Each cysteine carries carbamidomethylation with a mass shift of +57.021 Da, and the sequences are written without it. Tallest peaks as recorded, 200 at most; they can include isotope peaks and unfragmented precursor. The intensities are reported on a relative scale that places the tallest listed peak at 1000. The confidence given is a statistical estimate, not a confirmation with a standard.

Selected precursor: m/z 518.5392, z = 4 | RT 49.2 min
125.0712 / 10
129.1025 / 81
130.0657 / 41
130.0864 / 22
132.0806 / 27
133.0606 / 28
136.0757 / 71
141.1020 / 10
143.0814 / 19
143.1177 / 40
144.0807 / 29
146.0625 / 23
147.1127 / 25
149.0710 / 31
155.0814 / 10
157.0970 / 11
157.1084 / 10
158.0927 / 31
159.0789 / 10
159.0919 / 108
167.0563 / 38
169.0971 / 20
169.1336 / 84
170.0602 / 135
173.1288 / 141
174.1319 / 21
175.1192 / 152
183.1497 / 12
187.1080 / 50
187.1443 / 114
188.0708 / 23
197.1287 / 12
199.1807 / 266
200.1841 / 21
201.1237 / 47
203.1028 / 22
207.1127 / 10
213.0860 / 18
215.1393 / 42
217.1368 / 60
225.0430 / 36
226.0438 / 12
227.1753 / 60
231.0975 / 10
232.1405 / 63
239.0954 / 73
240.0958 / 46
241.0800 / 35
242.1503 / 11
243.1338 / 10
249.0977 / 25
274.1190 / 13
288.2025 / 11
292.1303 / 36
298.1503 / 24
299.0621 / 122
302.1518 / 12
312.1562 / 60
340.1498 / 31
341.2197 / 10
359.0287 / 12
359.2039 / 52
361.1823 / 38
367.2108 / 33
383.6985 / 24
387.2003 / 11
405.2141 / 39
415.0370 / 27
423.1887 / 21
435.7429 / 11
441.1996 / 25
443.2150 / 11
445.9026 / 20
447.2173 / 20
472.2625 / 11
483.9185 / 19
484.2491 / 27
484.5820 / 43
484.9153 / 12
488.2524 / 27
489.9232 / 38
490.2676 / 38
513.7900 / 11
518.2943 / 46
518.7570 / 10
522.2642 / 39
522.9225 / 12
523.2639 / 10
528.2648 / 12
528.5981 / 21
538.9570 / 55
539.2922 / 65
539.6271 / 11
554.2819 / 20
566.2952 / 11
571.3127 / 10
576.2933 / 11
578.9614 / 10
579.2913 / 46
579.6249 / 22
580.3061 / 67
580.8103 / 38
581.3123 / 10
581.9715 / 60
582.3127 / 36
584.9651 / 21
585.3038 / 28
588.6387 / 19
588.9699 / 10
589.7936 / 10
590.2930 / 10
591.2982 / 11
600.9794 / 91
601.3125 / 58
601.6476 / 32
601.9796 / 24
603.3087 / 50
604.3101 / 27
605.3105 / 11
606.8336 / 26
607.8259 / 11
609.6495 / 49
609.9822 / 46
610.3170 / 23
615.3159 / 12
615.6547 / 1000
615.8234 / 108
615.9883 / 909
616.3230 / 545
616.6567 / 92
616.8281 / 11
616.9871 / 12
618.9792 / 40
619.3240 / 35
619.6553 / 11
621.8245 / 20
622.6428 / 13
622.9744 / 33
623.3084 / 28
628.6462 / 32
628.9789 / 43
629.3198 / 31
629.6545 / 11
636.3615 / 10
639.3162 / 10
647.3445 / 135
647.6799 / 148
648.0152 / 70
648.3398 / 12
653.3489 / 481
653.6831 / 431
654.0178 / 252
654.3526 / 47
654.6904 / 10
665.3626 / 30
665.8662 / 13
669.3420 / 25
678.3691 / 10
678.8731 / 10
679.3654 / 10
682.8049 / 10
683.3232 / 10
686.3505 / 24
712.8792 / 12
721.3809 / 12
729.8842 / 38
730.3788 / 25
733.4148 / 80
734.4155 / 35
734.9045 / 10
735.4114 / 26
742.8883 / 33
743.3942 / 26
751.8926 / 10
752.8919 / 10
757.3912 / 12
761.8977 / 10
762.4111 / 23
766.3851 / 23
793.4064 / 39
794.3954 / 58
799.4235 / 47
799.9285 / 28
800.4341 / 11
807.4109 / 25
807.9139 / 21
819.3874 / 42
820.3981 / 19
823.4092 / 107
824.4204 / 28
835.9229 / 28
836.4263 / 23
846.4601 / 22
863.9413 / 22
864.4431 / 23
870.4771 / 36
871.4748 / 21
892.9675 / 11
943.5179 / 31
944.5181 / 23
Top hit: LLTEREVAALRSQ[Deamidated]LEEGR
Assignment confidence: probable
Chemical formula: C87H151N27O31
Theoretical neutral mass: 2070.1069 Da
Precursor mass error: +10.0 ppm
Explained intensity: 55%
Bond coverage: 14 of 17
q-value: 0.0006
Residues the ladder does not order: A9-L10, S12-Q13, L14-E15
Matched peaks: 175.1192 is y(1) | 232.1405 is y(2) | 361.1823 is y(3) | 603.3087 is y(5) | 819.3874 is y(7) | 488.2524 is y(8)++ | 580.3061 is y(10)++ | 615.8234 is y(11)++ | 665.3626 is y(12)++ | 729.8842 is y(13)++ | 538.9570 is y(14)+++ | 581.9715 is y(15)+++ | 615.6547 is y(16)+++ | 653.3489 is y(17)+++ | 227.1753 is b(2) | 734.9045 is b(13)++ | 490.2676 is b(13)+++ | 157.1084 is y(1)-H2O | 158.0927 is y(1)-NH3 | 585.3038 is y(5)-H2O | 799.4235 is y(14)-NH3++ | 863.9413 is y(15)-NH3++ | 199.1807 is a(2) | 143.0814 is internal AA | 187.1443 is internal LT-CO | 197.1287 is internal LT-H2O | 203.1028 is internal TE-CO | 213.0860 is internal TE-H2O | 215.1393 is internal LT | 231.0975 is internal TE | 242.1503 is internal VAA | 243.1338 is internal Q[Deamidated]L | 387.2003 is internal TER | 200.1841 is a(2) iso1 | 539.2922 is y(14)+++ iso1 | 539.6271 is y(14)+++ iso2 | 580.8103 is y(10)++ iso1 | 581.3123 is y(10)++ iso2 | 604.3101 is y(5) iso1 | 605.3105 is y(5) iso2 | 615.9883 is y(16)+++ iso1 | 616.3230 is y(16)+++ iso2 | 616.6567 is y(16)+++ iso3 | 653.6831 is y(17)+++ iso1 | 654.0178 is y(17)+++ iso2 | 654.3526 is y(17)+++ iso3 | 665.8662 is y(12)++ iso1 | 799.9285 is y(14)-NH3++ iso1 | 800.4341 is y(14)-NH3++ iso2 | 820.3981 is y(7) iso1 | 864.4431 is y(15)-NH3++ iso1

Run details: The sample originates from Homo sapiens. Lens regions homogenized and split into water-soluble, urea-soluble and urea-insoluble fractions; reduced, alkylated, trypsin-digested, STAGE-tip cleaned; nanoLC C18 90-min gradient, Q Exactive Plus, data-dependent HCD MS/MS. Sample details: material: lens fiber cells; extract: urea-insoluble fraction; lens region: cortex. Proteins were cut into peptides with trypsin. Dissociation method: HCD.